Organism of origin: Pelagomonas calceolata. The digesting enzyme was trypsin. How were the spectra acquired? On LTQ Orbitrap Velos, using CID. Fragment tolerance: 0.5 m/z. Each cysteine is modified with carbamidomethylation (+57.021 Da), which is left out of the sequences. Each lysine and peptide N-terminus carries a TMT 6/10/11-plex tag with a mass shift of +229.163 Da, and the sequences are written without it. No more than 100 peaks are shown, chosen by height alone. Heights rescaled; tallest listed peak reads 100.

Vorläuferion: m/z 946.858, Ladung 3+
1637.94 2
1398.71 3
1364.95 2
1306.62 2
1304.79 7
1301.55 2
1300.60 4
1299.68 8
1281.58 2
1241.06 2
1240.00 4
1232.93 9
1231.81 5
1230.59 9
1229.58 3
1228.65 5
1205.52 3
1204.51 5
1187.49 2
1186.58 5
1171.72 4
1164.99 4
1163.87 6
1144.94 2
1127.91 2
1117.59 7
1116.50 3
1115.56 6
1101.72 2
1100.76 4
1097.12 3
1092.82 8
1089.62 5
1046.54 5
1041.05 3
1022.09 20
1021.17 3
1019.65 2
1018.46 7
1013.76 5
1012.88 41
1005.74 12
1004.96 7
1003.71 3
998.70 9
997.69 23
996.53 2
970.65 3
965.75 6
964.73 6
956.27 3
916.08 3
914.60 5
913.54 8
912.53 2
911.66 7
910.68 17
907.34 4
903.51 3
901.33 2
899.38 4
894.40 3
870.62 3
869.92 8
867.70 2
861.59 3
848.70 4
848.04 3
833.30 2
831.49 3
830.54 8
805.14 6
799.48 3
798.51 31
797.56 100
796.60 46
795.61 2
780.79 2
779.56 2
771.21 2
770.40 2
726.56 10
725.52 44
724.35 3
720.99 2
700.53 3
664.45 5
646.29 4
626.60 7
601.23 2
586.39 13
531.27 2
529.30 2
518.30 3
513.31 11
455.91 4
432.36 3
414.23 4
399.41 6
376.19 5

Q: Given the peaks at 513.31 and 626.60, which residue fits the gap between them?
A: The two peaks differ by 113.29; this matches leucine or isoleucine (L/I), residue mass 113.08.

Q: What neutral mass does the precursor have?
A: By the relation M = (m/z − 1.00728) × 3, M is 2837.552 Da.

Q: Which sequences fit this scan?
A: AIVLVAPAGAADEDDGFSLPNPLK
Estimated confidence: 0.99

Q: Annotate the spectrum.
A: 376.19 -> y1 | 414.23 -> b2 | 513.31 -> b3 | 586.39 -> y3 | 626.60 -> b4 | 700.53 -> y4 | 725.52 -> b5 | 726.56 -> b5 isotope | 796.60 -> b6 | 797.56 -> y5 | 798.51 -> y5 isotope | 910.68 -> y6 | 911.66 -> y6 isotope | 964.73 -> b8 | 997.69 -> y7 | 998.70 -> y7 isotope | 1003.71 -> b9-H2O | 1012.88 -> b19-H2O++ | 1092.82 -> b10 | 1637.94 -> b15

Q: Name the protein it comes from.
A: Protein kinase domain-containing protein (PECAL_5P23700, A0A8J2SYW7), residues 96 to 119 (shared; other genes: 1).

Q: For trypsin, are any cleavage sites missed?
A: Zero missed sites.